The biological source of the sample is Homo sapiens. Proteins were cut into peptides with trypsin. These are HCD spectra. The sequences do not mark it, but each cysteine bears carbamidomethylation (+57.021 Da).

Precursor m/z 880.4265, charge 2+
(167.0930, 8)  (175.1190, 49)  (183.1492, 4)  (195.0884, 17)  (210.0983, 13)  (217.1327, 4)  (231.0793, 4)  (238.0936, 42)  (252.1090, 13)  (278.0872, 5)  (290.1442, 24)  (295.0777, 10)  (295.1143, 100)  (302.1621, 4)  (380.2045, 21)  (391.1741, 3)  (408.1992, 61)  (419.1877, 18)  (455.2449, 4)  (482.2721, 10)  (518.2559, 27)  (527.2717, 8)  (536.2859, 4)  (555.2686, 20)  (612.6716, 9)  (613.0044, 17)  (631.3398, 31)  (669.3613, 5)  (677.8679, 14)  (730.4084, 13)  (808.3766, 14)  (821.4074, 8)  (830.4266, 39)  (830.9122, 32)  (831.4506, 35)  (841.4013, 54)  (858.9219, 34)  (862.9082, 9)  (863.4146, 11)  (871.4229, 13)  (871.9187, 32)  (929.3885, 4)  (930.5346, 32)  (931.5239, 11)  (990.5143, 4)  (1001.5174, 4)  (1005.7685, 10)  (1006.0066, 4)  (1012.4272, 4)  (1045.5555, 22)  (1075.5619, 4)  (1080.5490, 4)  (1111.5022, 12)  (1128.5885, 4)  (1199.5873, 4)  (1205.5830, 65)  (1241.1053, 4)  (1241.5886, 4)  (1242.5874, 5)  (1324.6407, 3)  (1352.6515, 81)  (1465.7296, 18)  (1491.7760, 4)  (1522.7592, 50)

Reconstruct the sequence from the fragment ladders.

The precursor, m/z 880.4265 with charge state 2+, has neutral mass 1758.838 Da.

y ladder (C-terminus first), start = water + proton (19.018):
y1 175.1190: +156.1012 = R
y2 290.1442: +115.0252 = D
y3 419.1877: +129.0435 = E
y4 518.2559: +99.0682 = V
y5 631.3398: +113.0839 = L/I
y6 730.4084: +99.0686 = V
y7 831.4506: +101.0422 = T
y8 930.5346: +99.0840 = V
y9 1045.5555: +115.0209 = D
y10 1205.5830: +160.0275 = C(+57.02)
y11 1352.6515: +147.0685 = F
y12 1465.7296: +113.0781 = L/I
y13 1522.7592: +57.0296 = G
Delta mass, final y ion to intact peptide (MH+): 237.09 = a gap that this step does not resolve

Take a proton (1.007) as the start and read the b series from the N-terminus:
b 238.0936: +237.0863 = a gap that this step does not resolve
b 295.1143: +57.0207 = G
b 408.1992: +113.0849 = L/I
b 555.2686: +147.0694 = F
b 929.3885: +374.1199 = a gap that this step does not resolve
b 1242.5874: +313.1989 = a gap that this step does not resolve

Combined: [237.0863 Da]GLFCDVTVLVEDR. These steps give only the mass of each gap. Read L as L or I.

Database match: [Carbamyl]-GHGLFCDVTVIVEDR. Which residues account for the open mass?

237.0863 = [Carbamyl]-GH (calculated 237.086)
Peptide mass: 1758.836 Da (calculated).

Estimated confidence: secure, 99%
Fragment annotation: 167.0930 [internal HG-CO], 175.1190 [y1], 195.0884 [internal HG], 210.0983 [a2], 238.0936 [b2], 290.1442 [y2], 295.1143 [b3], 380.2045 [a4], 408.1992 [b4], 419.1877 [y3], 518.2559 [y4], 527.2717 [a5], 555.2686 [b5], 631.3398 [y5], 730.4084 [y6], 821.4074 [y14-H2O 2+], 831.4506 [y7], 871.4229 [p-H2O 2+], 871.9187 [p-NH3 2+], 929.3885 [b8], 930.5346 [y8], 1012.4272 [b9-H2O], 1045.5555 [y9], 1111.5022 [b10-H2O], 1205.5830 [y10], 1242.5874 [b11], 1352.6515 [y11], 1465.7296 [y12], 1522.7592 [y13]